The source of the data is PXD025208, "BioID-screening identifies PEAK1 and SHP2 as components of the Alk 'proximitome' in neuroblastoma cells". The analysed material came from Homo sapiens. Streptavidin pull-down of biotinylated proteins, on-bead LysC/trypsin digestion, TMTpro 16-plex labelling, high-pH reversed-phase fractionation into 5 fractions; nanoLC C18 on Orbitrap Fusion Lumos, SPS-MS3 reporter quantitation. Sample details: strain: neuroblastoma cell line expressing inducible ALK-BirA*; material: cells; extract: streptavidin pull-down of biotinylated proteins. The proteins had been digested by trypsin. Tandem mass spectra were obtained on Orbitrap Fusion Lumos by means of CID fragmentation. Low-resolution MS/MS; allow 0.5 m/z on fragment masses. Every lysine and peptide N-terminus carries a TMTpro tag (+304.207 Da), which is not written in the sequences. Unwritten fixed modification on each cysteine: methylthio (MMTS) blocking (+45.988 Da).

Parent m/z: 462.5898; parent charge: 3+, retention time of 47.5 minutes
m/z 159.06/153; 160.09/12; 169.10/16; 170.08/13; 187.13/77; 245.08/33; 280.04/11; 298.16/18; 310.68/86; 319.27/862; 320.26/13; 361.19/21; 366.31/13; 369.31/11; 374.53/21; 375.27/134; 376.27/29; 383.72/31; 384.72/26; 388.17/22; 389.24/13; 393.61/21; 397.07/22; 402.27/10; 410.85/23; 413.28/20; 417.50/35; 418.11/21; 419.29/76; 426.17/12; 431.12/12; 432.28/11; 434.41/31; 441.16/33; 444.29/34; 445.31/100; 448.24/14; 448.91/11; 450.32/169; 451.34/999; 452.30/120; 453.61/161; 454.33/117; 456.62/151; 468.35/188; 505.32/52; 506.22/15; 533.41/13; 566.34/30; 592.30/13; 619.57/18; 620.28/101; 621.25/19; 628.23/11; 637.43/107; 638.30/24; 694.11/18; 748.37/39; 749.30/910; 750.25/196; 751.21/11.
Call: AM[Oxidation]PEDAK
Chance of being right: 85%
Precursor error: -3.0 ppm
Backbone bonds with an ion: 3 of 6
Neutral mass: 1384.748 Da
Fragment assignments:
m/z 159.06/153 [?]; 160.09/12 [?]; 169.10/16 [?]; 170.08/13 [?]; 187.13/77 [?]; 245.08/33 [?]; 280.04/11 [?]; 298.16/18 [?]; 310.68/86 [?]; 319.27/862 [y3^2+]; 320.26/13 [?]; 361.19/21 [?]; 366.31/13 [?]; 369.31/11 [?]; 374.53/21 [?]; 375.27/134 [?]; 376.27/29 [?]; 383.72/31 [y4^2+]; 384.72/26 [?]; 388.17/22 [?]; 389.24/13 [?]; 393.61/21 [?]; 397.07/22 [?]; 402.27/10 [?]; 410.85/23 [?]; 413.28/20 [?]; 417.50/35 [?]; 418.11/21 [?]; 419.29/76 [?]; 426.17/12 [?]; 431.12/12 [?]; 432.28/11 [?]; 434.41/31 [?]; 441.16/33 [?]; 444.29/34 [?]; 445.31/100 [?]; 448.24/14 [?]; 448.91/11 [?]; 450.32/169 [?]; 451.34/999 [y1]; 452.30/120 [y1 isotope]; 453.61/161 [?]; 454.33/117 [?]; 456.62/151 [p-H2O^3+]; 468.35/188 [b6^2+]; 505.32/52 [?]; 506.22/15 [?]; 533.41/13 [?]; 566.34/30 [?]; 592.30/13 [?]; 619.57/18 [?]; 620.28/101 [b3]; 621.25/19 [b3 isotope]; 628.23/11 [?]; 637.43/107 [y3]; 638.30/24 [y3 isotope]; 694.11/18 [?]; 748.37/39 [y4-H2O]; 749.30/910 [b4]; 750.25/196 [b4 isotope]; 751.21/11 [?].